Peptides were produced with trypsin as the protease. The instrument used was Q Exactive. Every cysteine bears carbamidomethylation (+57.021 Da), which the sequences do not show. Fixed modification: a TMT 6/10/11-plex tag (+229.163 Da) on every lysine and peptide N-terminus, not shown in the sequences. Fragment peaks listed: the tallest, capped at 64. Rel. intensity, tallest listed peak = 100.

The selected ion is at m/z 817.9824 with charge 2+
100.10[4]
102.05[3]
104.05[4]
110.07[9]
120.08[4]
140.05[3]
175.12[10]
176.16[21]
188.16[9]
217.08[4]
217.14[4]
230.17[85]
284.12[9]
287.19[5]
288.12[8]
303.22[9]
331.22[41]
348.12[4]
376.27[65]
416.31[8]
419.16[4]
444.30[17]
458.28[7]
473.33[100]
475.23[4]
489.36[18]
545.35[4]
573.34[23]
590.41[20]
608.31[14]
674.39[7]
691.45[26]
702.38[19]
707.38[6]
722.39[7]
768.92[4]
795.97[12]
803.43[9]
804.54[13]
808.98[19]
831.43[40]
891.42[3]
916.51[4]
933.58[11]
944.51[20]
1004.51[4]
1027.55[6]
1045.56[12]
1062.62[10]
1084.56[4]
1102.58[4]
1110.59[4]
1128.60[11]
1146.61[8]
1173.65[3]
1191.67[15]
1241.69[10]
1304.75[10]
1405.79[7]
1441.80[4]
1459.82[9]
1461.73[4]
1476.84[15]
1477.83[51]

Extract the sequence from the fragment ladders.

Since the precursor at m/z 817.9824 has charge 2+, its neutral mass is 1633.950 Da.

Starting from water plus a proton (19.018), the y series reads from the C-terminus:
y1 376.27: +357.25 = K(+229.16)
y2 489.36: +113.09 = L/I
y3 590.41: +101.05 = T
y4 691.45: +101.04 = T
y5 804.54: +113.09 = L/I
y6 933.58: +129.04 = E
y7 1062.62: +129.04 = E
y8 1191.67: +129.05 = E
y9 1304.75: +113.08 = L/I
Delta (MH+ - last y): 330.21 = T with the terminal +229.16

b series, read from the N-terminus, starting from a proton (1.007):
b1 331.22: +330.21 = T with the terminal +229.16
b2 444.30: +113.08 = L/I
b3 573.34: +129.04 = E
b4 702.38: +129.04 = E
b5 831.43: +129.05 = E
b6 944.51: +113.08 = L/I
b7 1045.56: +101.05 = T
b8 1146.61: +101.05 = T
Beyond the last b ion, up to the whole peptide (MH+, less water): 470.34 = a gap that may be K(+229.16) + L/I (this step gives no order)

The peptide TIEEEITTLK is the match, with a theoretical mass of 1633.954 Da. These steps cannot tell L from I.

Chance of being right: 99%
Labelled peaks:
| m/z | ion |
|---|---|
| 376.27 | y_1 +K |
| 489.36 | y_2 +L |
| 590.41 | y_3 +T |
| 691.45 | y_4 +T |
| 804.54 | y_5 +I |
| 933.58 | y_6 +E |
| 1062.62 | y_7 +E |
| 1191.67 | y_8 +E |
| 1304.75 | y_9 +I |
| 331.22 | b_1 +T |
| 444.30 | b_2 +I |
| 573.34 | b_3 +E |
| 702.38 | b_4 +E |
| 831.43 | b_5 +E |
| 944.51 | b_6 +I |
| 1045.56 | b_7 +T |
| 1146.61 | b_8 +T |
| 1173.65 | y_8-H2O |
| 1027.55 | b_7-H2O |
| 1128.60 | b_8-H2O |
| 1241.69 | b_9-H2O |
| 303.22 | a_1 |
| 416.31 | a_2 |
| 545.35 | a_3 |
| 674.39 | a_4 |
| 803.43 | a_5 |
| 916.51 | a_6 |
| 808.98 | parent-H2O++ |
| 102.05 | immonium E |
| 230.17 | tag ion |